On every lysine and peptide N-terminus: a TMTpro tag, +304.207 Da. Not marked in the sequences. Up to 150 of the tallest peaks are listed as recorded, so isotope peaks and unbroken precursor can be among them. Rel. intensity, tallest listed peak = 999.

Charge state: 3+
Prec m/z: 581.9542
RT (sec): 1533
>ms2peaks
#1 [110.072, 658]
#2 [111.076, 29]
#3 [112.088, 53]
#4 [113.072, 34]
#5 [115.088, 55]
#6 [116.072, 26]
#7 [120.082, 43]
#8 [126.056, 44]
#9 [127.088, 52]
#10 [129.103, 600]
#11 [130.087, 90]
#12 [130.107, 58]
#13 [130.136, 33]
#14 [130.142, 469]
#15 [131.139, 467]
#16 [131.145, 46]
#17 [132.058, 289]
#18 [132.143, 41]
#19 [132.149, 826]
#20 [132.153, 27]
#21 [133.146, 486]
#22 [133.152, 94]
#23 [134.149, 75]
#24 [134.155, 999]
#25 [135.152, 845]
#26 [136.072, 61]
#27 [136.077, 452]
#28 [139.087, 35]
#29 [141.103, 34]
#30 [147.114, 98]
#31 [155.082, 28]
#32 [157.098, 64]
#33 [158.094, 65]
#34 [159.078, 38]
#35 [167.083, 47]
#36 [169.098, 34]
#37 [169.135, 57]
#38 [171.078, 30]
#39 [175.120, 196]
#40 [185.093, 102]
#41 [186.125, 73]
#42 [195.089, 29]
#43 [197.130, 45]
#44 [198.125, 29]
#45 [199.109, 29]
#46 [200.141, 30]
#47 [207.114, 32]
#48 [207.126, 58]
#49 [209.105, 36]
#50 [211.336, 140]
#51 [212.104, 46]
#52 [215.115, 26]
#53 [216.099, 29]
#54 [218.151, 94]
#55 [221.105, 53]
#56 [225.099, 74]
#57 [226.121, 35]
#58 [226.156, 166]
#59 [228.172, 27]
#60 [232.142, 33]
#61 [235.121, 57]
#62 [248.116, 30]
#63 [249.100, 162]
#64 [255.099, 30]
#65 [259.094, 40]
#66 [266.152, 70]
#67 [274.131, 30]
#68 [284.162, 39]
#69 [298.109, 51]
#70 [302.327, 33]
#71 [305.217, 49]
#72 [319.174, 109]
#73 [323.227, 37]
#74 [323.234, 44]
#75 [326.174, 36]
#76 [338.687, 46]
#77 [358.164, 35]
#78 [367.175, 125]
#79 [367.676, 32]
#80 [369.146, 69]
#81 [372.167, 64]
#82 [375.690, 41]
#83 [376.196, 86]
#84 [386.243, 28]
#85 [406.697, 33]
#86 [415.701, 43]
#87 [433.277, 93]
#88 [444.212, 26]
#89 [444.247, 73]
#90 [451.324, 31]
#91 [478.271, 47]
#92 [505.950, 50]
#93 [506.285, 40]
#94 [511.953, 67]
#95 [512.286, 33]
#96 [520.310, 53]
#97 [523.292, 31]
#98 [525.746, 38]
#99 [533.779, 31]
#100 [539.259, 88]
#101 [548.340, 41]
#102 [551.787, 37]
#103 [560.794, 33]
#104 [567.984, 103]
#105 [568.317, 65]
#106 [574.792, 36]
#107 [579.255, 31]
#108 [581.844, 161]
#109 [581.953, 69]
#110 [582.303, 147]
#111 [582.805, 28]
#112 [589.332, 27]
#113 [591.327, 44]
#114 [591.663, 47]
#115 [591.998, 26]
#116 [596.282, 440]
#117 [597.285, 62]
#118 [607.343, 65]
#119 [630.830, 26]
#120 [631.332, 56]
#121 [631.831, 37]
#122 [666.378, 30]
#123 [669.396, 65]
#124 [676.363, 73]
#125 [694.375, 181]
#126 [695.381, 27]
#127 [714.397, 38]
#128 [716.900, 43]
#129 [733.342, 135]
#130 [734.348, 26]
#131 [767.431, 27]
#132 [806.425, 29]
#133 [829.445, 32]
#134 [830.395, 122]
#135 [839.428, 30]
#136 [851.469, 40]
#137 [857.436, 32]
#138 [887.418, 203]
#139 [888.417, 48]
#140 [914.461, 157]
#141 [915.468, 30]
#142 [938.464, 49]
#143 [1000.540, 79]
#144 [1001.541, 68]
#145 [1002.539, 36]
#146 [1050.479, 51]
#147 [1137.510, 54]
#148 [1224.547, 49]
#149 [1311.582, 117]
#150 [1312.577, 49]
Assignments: 175.120 y1 | 232.142 y2 | 319.174 y3 | 376.196 y4 | 539.259 y5 | 596.282 y6 | 733.342 y7 | 367.175 y7^2 | 830.395 y8 | 415.701 y8^2 | 887.418 y9 | 444.212 y9^2 | 1050.479 y10 | 525.746 y10^2 | 1137.510 y11 | 1224.547 y12 | 1311.582 y13 | 433.277 b1 | 520.310 b2 | 607.343 b3 | 694.375 b4 | 857.436 b5 | 914.461 b6 | 574.792 b8^2 | 158.094 y1-NH3 | 215.115 y2-NH3 | 579.255 y6-NH3 | 406.697 y8-H2O^2 | 589.332 b3-H2O | 676.363 b4-H2O | 839.428 b5-H2O | 666.378 a4 | 829.445 a5 | 581.953 p^3 | 127.088 int GP-CO | 155.082 int GP | 195.089 int HG | 207.126 int PH-CO | 235.121 int PH | 110.072 Imm-H | 112.088 Imm-R-NH3 | 136.077 Imm-Y | 305.217 intact tag | 130.136 reporter ion | 130.142 reporter ion | 131.139 reporter ion | 131.145 reporter ion | 132.143 reporter ion | 132.149 reporter ion | 132.153 reporter ion | 133.146 reporter ion | 133.152 reporter ion | 134.149 reporter ion | 134.155 reporter ion | 135.152 reporter ion | 111.076 Imm-H+i | 367.676 y7^2+i | 597.285 y6+i | 695.381 b4+i | 734.348 y7+i | 888.417 y9+i | 915.468 b6+i | 1312.577 y13+i
Best candidate: QSSSYGPHGYGSGR 99%
Calculated monoisotopic mass: 1742.8297 Da; Matched intensity: 63%; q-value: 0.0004; Neutral mass: 1742.841 Da; Order not fixed by the main ion series: none

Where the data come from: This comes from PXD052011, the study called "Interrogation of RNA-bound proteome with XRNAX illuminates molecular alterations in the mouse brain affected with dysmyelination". The analysed material came from Mus musculus. The study used XRNAX RNA-protein interactome capture after UV crosslinking of mouse brain homogenates to profile RNA-bound proteins in dysmyelinated (shiverer) brain compared with wild type, alongside whole brain proteomics. Homogenization by cryo-pulverization or Dounce homogenization was also compared. Samples were TMT-multiplexed, so each run holds several conditions. Experimental condition: material: whole brain. The peptides come from proteins digested with trypsin. Mass spectrometer: Q Exactive HF-X. Fragmentation method: HCD.